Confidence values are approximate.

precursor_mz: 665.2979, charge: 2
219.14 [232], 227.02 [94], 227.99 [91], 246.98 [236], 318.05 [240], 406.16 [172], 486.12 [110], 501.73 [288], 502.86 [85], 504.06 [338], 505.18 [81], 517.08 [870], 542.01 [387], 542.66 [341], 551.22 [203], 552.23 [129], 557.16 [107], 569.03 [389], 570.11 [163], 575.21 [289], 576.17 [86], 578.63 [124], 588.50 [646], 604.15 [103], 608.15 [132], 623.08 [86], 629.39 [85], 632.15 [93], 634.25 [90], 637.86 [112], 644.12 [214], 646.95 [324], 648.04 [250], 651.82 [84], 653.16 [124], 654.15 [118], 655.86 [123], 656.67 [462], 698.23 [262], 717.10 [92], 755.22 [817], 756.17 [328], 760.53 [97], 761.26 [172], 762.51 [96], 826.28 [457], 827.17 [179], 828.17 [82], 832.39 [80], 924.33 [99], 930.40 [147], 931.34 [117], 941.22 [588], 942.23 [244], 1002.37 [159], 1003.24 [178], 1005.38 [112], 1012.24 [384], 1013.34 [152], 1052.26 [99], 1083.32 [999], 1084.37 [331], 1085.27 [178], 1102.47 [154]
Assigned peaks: 246.98 is b2 | 318.05 is b3 | 406.16 is y3 | 486.12 is b5-H2O | 504.06 is b5 | 505.18 is b5 13C | 542.01 is y10 2+ | 557.16 is b6-H2O | 569.03 is y4 | 570.11 is y4 13C | 575.21 is b6 | 576.17 is b6 13C | 604.15 is a7 | 632.15 is b7 | 698.23 is y5 | 755.22 is y6 | 756.17 is y6 13C | 761.26 is b8 | 826.28 is y7 | 827.17 is y7 13C | 924.33 is b9 | 941.22 is y8 | 942.23 is y8 13C | 1012.24 is y9 | 1013.34 is y9 13C | 1052.26 is b10 | 1083.32 is y10 | 1084.37 is y10 13C
Suggested sequence: FVAADAGEYQCR - 99%
Elemental formula: C57H84N16O19S; Theoretical neutral mass: 1328.5819 Da; Error: -0.5 ppm; Explained intensity: 54%; Observed mass: 1328.581 Da; Stretches of unproven order: F1-V2, C11-R12

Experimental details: Digestion was done with trypsin. Fragmented using CID. Fragment masses are of low resolution, good to about 0.5 m/z.